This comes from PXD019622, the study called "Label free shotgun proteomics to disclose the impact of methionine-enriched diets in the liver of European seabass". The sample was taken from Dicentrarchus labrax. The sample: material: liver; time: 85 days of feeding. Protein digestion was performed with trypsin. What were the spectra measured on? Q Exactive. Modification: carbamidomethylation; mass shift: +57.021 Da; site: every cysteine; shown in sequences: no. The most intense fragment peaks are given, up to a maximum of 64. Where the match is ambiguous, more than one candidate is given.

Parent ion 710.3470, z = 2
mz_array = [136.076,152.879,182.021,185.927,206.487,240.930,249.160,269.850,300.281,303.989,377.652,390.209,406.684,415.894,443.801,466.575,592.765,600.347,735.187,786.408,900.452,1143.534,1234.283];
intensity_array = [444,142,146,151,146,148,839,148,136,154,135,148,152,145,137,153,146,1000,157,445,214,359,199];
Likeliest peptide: YINENGEPIQSR [very likely]
Modifications: none
Precursor error: +0.3 ppm
Bonds covered: 5 of 11
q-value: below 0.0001
Peak assignments: y3 (390.21), y5 (600.35), y7 (786.41), y8 (900.45), y10 (1143.53), a2 (249.16), immonium Y (136.08)